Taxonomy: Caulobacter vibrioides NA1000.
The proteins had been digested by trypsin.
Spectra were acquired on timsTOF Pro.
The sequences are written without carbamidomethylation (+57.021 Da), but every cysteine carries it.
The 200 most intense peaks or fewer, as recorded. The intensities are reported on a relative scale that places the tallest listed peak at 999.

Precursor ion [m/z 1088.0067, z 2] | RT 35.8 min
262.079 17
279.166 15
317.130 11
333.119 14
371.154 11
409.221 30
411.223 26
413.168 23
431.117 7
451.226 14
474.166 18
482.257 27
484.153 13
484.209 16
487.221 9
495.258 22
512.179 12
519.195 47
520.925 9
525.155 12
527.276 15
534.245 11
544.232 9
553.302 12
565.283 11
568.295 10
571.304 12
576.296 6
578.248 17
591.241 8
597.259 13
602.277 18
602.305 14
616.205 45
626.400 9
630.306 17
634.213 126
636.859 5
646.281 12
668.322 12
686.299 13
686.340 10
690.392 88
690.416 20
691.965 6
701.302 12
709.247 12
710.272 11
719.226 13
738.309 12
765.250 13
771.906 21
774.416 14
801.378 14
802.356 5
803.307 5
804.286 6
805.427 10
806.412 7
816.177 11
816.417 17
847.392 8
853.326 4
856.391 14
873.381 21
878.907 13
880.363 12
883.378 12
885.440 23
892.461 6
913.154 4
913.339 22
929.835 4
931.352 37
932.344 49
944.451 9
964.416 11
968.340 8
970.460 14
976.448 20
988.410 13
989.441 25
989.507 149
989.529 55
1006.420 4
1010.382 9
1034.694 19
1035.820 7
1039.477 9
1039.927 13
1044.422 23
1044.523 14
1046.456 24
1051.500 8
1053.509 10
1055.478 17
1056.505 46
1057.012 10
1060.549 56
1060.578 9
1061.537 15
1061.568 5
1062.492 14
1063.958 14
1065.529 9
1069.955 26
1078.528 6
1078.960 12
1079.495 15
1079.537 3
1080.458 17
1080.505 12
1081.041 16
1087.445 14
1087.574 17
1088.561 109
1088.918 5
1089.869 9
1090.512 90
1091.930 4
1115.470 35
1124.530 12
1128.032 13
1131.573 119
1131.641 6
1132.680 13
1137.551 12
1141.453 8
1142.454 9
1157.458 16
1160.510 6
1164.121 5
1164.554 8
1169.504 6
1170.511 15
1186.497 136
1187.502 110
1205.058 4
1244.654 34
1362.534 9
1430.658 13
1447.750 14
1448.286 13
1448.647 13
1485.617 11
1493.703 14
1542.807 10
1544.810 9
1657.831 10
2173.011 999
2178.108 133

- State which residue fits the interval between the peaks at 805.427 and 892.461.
  Peak-to-peak difference 87.034; matches serine (S), residue mass 87.032.

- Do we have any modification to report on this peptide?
  Yes. To be listed: oxidation on M1.

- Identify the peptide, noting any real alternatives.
  M[+15.9949]NADADPAEIAAPSDPALYAR
Chance of being right: 0.99

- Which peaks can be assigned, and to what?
  409.22 [y3+]; 690.39 [y6+]; 805.43 [y7+]; 892.46 [y8+]; 989.51 [y9+]; 1060.55 [y10+]; 1131.57 [y11+]; 1244.65 [y12+]; 333.12 [b3+]; 519.20 [b5+]; 634.21 [b6+]; 931.35 [b9+]; 1044.42 [b10+]; 1115.47 [b11+]; 1186.50 [b12+]; 1485.62 [b15+]; 431.12 [b4-NH3+]; 616.21 [b6-H2O+]; 738.31 [b8-CH4SO+]; 913.34 [b9-H2O+]; 1079.50 [prec-NH3++]; 371.15 [APSD internal]; 411.22 [PAEI internal]; 413.17 [DPAE internal]; 553.30 [PAEIAA internal]; 1187.50 [b12+ 13C]

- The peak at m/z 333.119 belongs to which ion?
  At m/z 333.119: b3+, corresponding to the first 3 residues (MNA), charge 1+.

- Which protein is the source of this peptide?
  Inner membrane protein (CCNA_00072, A0A0H3C2N3), residues 1 to 21.